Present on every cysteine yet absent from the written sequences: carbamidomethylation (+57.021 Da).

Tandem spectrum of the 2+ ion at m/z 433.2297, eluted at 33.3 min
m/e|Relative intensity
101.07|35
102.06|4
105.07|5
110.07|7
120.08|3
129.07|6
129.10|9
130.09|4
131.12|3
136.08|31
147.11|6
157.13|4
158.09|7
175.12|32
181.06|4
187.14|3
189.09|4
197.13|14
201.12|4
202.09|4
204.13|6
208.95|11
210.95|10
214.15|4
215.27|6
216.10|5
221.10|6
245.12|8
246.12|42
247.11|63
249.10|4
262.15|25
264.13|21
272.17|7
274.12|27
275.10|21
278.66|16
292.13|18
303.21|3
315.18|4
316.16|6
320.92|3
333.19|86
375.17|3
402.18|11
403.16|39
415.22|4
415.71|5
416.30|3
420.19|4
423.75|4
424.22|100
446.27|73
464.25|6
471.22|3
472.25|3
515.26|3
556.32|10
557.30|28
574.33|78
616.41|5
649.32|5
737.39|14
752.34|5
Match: QYQIASR [0.99]
Modified residues: none
Elemental formula: C37H60N12O12
Precursor error: -0.6 ppm
Matched intensity: 70%
Bonds covered: 6 of 6
Precursor neutral mass: 864.445 Da
Fragment matches: 175.12 y1+; 262.15 y2+; 333.19 y3+; 446.27 y4+; 574.33 y5+; 737.39 y6+; 292.13 b2+; 420.19 b3+; 158.09 y1-NH3+; 245.12 y2-NH3+; 315.18 y3-H2O+; 316.16 y3-NH3+; 556.32 y5-H2O+; 557.30 y5-NH3+; 278.66 y5-H2O++; 274.12 b2-H2O+; 275.10 b2-NH3+; 402.18 b3-H2O+; 403.16 b3-NH3+; 515.26 b4-H2O+; 101.07 a1+; 264.13 a2+; 424.22 p-H2O++; 136.08 Y immonium

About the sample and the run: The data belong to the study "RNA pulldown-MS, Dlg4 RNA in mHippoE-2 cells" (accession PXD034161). Sampled organism(s): Mus musculus. Sample details: strain: mHippoE-2; material: hippocampal cell line lysate; extract: RNA pulldown, streptavidin-agarose, biotin elution. Protein cleavage by trypsin. Instrument used: Q Exactive HF.